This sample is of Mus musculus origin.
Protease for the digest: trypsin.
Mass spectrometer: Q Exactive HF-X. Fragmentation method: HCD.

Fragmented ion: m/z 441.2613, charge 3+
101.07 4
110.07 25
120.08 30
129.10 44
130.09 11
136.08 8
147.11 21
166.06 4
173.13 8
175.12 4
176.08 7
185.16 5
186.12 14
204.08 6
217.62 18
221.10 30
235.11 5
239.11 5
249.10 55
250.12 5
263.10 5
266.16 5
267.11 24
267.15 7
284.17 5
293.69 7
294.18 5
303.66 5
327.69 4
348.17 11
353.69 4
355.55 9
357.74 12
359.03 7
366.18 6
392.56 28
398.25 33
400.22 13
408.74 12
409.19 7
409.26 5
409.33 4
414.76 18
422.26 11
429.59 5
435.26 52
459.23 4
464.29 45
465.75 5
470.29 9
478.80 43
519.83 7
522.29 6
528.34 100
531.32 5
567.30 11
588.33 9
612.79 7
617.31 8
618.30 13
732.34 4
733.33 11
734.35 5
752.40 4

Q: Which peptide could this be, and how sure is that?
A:
#1 EHVIEALRRAK | very strong, 99%

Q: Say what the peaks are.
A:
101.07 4 unassigned
110.07 25 imm. H
120.08 30 unassigned
129.10 44 y(1)-H2O
130.09 11 y(1)-NH3
136.08 8 unassigned
147.11 21 y(1)
166.06 4 unassigned
173.13 8 unassigned
175.12 4 unassigned
176.08 7 unassigned
185.16 5 unassigned
186.12 14 unassigned
204.08 6 unassigned
217.62 18 unassigned
221.10 30 unassigned
235.11 5 unassigned
239.11 5 a(2)
249.10 55 b(2)-H2O
250.12 5 unassigned
263.10 5 unassigned
266.16 5 unassigned
267.11 24 b(2)
267.15 7 unassigned
284.17 5 unassigned
293.69 7 unassigned
294.18 5 unassigned
303.66 5 unassigned
327.69 4 unassigned
348.17 11 b(3)-H2O
353.69 4 unassigned
355.55 9 unassigned
357.74 12 y(6)++
359.03 7 unassigned
366.18 6 b(3)
392.56 28 unassigned
398.25 33 y(10)+++
400.22 13 unassigned
408.74 12 unassigned
409.19 7 unassigned
409.26 5 unassigned
409.33 4 unassigned
414.76 18 unassigned
422.26 11 y(7)++
429.59 5 unassigned
435.26 52 precursor-H2O+++
459.23 4 unassigned
464.29 45 unassigned
465.75 5 unassigned
470.29 9 y(8)-NH3++
478.80 43 y(8)++
519.83 7 y(9)-NH3++
522.29 6 unassigned
528.34 100 y(9)++
531.32 5 unassigned
567.30 11 unassigned
588.33 9 b(10)++
612.79 7 unassigned
617.31 8 unassigned
618.30 13 unassigned
732.34 4 unassigned
733.33 11 unassigned
734.35 5 unassigned
752.40 4 unassigned